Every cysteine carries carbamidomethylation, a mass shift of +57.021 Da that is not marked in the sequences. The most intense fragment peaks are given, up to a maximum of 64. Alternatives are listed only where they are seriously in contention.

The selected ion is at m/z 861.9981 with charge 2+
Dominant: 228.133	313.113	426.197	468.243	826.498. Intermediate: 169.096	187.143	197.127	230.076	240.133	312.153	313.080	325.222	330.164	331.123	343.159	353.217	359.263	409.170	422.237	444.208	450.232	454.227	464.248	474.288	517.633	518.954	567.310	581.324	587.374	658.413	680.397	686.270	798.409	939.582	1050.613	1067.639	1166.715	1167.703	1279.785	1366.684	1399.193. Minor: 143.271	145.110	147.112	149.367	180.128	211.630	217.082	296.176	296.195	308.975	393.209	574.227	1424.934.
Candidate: INDTIVQLPAAIDVLK
Assignment confidence: near certain
Competing matches: none in contention
Mods: none; Calculated monoisotopic mass: 1721.9927 Da; Precursor error: -6.4 ppm; Bonds covered: 12 of 15; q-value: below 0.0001; From protein: Knr4/Smi1-like domain-containing protein (Fjoh_4614, A5FAZ7); Organism: Flavobacterium johnsoniae; Measured neutral mass: 1721.982 Da
Fragment ions: 147.11 -> y1 | 169.10 -> internal PA | 217.08 -> internal DT | 228.13 -> b2 | 230.08 -> internal ND | 240.13 -> internal PAA | 312.15 -> internal DTI-H2O | 313.11 -> internal NDT-H2O | 330.16 -> internal DTI | 331.12 -> internal NDT | 343.16 -> b3 | 353.22 -> internal LPAA | 359.26 -> y3 | 426.20 -> b4-H2O | 444.21 -> b4 | 468.24 -> internal PAAID | 474.29 -> y4 | 567.31 -> internal PAAIDV | 587.37 -> y5 | 658.41 -> y6 | 826.50 -> y8 | 939.58 -> y9 | 1050.61 -> y10-NH3 | 1067.64 -> y10 | 1166.72 -> y11 | 1279.79 -> y12

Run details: Organism of origin: Flavobacterium johnsoniae UW101. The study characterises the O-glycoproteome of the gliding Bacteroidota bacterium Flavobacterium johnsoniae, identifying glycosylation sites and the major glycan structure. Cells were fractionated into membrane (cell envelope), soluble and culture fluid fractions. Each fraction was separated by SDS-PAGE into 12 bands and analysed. Digestion: trypsin. Acquisition instrument: Orbitrap Fusion Lumos.